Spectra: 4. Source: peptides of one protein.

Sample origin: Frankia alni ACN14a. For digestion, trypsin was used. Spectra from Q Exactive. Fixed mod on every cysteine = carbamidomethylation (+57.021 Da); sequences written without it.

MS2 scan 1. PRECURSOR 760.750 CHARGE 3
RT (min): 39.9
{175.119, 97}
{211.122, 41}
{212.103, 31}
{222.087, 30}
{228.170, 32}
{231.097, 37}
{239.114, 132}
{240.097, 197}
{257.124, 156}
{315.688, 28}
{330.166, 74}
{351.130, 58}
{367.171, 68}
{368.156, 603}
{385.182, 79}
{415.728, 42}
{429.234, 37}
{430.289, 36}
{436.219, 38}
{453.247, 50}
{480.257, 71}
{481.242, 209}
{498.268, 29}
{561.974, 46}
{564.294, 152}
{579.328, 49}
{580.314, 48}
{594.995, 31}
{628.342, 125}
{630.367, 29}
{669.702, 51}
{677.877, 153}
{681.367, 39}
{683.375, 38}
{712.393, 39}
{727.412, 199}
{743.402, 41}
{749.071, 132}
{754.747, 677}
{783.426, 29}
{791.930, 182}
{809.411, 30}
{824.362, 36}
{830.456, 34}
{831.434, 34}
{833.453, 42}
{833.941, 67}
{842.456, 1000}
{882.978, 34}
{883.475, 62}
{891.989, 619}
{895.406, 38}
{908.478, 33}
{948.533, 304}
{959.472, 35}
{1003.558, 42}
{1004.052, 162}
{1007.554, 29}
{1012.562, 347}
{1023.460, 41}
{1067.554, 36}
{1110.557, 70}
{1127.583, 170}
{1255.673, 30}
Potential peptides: {"QQQLVTEVVKPAEAEAERVR": "99%"}
Assignments: 175.119 y(1); 430.289 y(3); 630.367 y(5); 315.688 y(5)++; 830.456 y(7); 415.728 y(7)++; 1127.583 y(10); 564.294 y(10)++; 1255.673 y(11); 628.342 y(11)++; 677.877 y(12)++; 727.412 y(13)++; 791.930 y(14)++; 842.456 y(15)++; 891.989 y(16)++; 948.533 y(17)++; 1012.562 y(18)++; 257.124 b(2); 385.182 b(3); 498.268 b(4); 1110.557 y(10)-NH3; 783.426 y(14)-NH3++; 833.453 y(15)-H2O++; 833.941 y(15)-NH3++; 882.978 y(16)-H2O++; 883.475 y(16)-NH3++; 1003.558 y(18)-H2O++; 1004.052 y(18)-NH3++; 239.114 b(2)-H2O; 240.097 b(2)-NH3; 367.171 b(3)-H2O; 368.156 b(3)-NH3; 481.242 b(4)-NH3; 579.328 b(5)-H2O; 580.314 b(5)-NH3; 809.411 b(7)-H2O; 908.478 b(8)-H2O; 1007.554 b(9)-H2O; 754.747 precursor-H2O+++; 228.170 int(VK); 231.097 int(TE); 330.166 int(VTE); 429.234 int(VTEV)

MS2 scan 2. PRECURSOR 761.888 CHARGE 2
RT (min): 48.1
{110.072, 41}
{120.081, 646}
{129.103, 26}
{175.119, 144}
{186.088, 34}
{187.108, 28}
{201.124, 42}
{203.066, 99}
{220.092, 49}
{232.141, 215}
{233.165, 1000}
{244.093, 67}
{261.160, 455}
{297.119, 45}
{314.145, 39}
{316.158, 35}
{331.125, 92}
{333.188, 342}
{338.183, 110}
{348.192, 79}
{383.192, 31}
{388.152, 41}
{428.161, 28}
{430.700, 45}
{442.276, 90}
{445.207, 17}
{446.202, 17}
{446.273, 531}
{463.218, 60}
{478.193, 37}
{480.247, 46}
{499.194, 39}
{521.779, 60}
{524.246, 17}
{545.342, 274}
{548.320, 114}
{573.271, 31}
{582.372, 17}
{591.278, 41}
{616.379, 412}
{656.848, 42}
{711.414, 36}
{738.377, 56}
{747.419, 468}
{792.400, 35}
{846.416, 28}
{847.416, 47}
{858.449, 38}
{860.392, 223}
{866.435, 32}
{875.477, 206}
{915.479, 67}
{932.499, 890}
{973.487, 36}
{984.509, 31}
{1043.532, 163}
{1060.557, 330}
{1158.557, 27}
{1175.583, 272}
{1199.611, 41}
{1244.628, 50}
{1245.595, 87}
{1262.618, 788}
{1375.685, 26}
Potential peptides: {"FLSDQGQMAVLTGR": "99%"}
Assignments: 175.119 y(1); 232.141 y(2); 333.188 y(3); 446.273 y(4); 545.342 y(5); 616.379 y(6); 747.419 y(7); 875.477 y(8); 932.499 y(9); 1060.557 y(10); 1175.583 y(11); 1262.618 y(12); 261.160 b(2); 348.192 b(3); 463.218 b(4); 591.278 b(5); 858.449 y(8)-NH3; 915.479 y(9)-NH3; 1043.532 y(10)-NH3; 521.779 y(10)-H2O++; 1158.557 y(11)-NH3; 1245.595 y(12)-NH3; 445.207 b(4)-H2O; 573.271 b(5)-H2O; 233.165 a(2); 186.088 int(QG); 201.124 int(LS); 203.066 int(SD); 244.093 int(DQ); 314.145 int(QGQ); 331.125 int(SDQ); 120.081 immonium F
Probable second peptide in the scan: RVNVLESGETNLLPGELCER, charge 3, m/z 762.39; its peaks: 582.372 b(5); 711.414 b(6); 860.392 y(7); 984.509 b(9)

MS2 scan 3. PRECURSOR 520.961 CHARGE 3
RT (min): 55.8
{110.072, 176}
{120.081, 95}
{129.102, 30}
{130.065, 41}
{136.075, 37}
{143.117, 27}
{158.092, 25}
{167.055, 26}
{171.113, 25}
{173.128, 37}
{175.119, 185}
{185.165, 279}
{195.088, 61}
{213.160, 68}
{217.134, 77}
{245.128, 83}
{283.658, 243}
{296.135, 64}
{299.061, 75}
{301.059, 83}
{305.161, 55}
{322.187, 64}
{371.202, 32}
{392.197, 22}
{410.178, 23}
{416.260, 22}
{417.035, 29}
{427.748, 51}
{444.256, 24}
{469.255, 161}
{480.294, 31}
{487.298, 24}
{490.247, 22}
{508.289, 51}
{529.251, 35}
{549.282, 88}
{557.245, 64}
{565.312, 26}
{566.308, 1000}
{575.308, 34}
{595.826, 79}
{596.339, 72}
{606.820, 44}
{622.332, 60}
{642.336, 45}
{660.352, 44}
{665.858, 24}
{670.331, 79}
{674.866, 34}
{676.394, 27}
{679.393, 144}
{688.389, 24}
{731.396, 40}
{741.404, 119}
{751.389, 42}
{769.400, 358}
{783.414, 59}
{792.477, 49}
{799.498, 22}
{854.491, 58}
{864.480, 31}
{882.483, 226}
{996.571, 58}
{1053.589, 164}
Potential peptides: {"VITGHGGFILPFFR": "99%"}
Assignments: 175.119 y(1); 322.187 y(2); 469.255 y(3); 566.308 y(4); 283.658 y(4)++; 679.393 y(5); 792.477 y(6); 996.571 y(8); 1053.589 y(9); 595.826 y(10)++; 674.866 y(12)++; 213.160 b(2); 508.289 b(5); 565.312 b(6); 622.332 b(7); 769.400 b(8); 882.483 b(9); 158.092 y(1)-NH3; 305.161 y(2)-NH3; 549.282 y(4)-NH3; 665.858 y(12)-H2O++; 751.389 b(8)-H2O; 864.480 b(9)-H2O; 185.165 a(2); 480.294 a(5); 741.404 a(8); 854.491 a(9); 195.088 int(GH); 217.134 int(PF-CO); 245.128 int(PF); 296.135 int(TGH); 392.197 int(PFF); 110.072 immonium H; 120.081 immonium F

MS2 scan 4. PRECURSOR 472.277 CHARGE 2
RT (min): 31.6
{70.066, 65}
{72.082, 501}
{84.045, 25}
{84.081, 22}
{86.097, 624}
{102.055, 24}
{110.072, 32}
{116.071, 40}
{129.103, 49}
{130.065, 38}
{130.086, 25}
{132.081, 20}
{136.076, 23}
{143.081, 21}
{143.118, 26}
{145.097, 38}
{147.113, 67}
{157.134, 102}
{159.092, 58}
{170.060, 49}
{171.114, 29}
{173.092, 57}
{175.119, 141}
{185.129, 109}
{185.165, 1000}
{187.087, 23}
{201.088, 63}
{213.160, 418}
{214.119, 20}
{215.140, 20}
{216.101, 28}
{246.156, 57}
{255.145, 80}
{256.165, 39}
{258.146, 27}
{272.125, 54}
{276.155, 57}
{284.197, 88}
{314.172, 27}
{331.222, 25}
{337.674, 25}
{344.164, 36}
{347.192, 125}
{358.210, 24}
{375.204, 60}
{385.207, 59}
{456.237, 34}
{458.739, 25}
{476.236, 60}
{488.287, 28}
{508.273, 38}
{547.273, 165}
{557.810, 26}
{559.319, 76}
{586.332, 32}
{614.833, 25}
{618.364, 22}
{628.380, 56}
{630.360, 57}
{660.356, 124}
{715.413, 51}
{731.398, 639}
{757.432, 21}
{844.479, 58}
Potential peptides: {"VLALAEAEK": "99%"}
Assignments: 147.113 y(1); 276.155 y(2); 347.192 y(3); 476.236 y(4); 547.273 y(5); 660.356 y(6); 731.398 y(7); 844.479 y(8); 213.160 b(2); 284.197 b(3); 129.103 y(1)-H2O; 130.086 y(1)-NH3; 258.146 y(2)-H2O; 185.165 a(2); 157.134 int(LA-CO); 173.092 int(AE-CO); 185.129 int(LA); 201.088 int(AE); 256.165 int(ALA); 272.125 int(AEA); 314.172 int(LAE); 385.207 int(ALAE); 72.082 immonium V; 84.045 immonium E-H2O; 84.081 immonium K-NH3; 86.097 immonium L/I; 102.055 immonium E

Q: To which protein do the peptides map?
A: Membrane protein (Partial) putative signaling pathway G-protein coupled receptor protein (FRAAL0521, Q0RTA5).

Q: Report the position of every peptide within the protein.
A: VITGHGGFILPFFR (28-41), FLSDQGQMAVLTGR (91-104), QQQLVTEVVKPAEAEAERVR (257-276), VLALAEAEK (277-285).

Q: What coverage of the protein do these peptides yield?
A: The coverage comes to 57 of 386 residues, or 15%.